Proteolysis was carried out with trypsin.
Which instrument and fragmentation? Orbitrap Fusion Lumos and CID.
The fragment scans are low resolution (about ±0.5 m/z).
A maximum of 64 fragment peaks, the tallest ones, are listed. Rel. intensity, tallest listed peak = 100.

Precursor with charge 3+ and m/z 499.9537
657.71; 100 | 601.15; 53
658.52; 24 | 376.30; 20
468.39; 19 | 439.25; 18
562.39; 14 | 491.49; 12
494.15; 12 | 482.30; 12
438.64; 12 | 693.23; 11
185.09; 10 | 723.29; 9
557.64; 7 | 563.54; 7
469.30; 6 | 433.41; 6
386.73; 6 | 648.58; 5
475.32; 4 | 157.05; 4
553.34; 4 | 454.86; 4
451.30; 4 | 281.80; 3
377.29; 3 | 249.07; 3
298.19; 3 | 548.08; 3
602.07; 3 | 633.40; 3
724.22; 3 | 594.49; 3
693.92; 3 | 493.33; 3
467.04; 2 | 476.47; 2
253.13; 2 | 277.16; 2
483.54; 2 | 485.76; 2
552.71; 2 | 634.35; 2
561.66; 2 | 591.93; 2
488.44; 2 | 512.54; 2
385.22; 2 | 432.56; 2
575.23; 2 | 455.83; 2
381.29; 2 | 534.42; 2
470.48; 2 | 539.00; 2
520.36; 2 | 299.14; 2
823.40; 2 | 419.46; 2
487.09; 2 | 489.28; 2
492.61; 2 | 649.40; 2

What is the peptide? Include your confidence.
LAISEDHVASVK[TMT6plex]
Confidence: 99%

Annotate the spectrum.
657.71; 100 y10^2+ | 601.15; 53 y9^2+
658.52; 24 unknown | 376.30; 20 y1
468.39; 19 unknown | 439.25; 18 unknown
562.39; 14 y3 | 491.49; 12 unknown
494.15; 12 parent-18^3+ | 482.30; 12 unknown
438.64; 12 y10^3+ | 693.23; 11 y11^2+
185.09; 10 b2 | 723.29; 9 unknown
557.64; 7 unknown | 563.54; 7 y3 iso1
469.30; 6 unknown | 433.41; 6 b8^2+
386.73; 6 unknown | 648.58; 5 unknown
475.32; 4 y2 | 157.05; 4 a2
553.34; 4 unknown | 454.86; 4 unknown
451.30; 4 unknown | 281.80; 3 unknown
377.29; 3 y1 iso1 | 249.07; 3 unknown
298.19; 3 b3 | 548.08; 3 unknown
602.07; 3 unknown | 633.40; 3 y4
724.22; 3 unknown | 594.49; 3 unknown
693.92; 3 unknown | 493.33; 3 unknown
467.04; 2 unknown | 476.47; 2 unknown
253.13; 2 unknown | 277.16; 2 unknown
483.54; 2 unknown | 485.76; 2 unknown
552.71; 2 unknown | 634.35; 2 unknown
561.66; 2 unknown | 591.93; 2 unknown
488.44; 2 unknown | 512.54; 2 unknown
385.22; 2 unknown | 432.56; 2 unknown
575.23; 2 unknown | 455.83; 2 unknown
381.29; 2 unknown | 534.42; 2 unknown
470.48; 2 unknown | 539.00; 2 unknown
520.36; 2 unknown | 299.14; 2 unknown
823.40; 2 unknown | 419.46; 2 unknown
487.09; 2 unknown | 489.28; 2 unknown
492.61; 2 unknown | 649.40; 2 unknown

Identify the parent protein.
Echinoderm microtubule-associated protein-like 4 (EML4, Q9HC35), residues 52 to 63.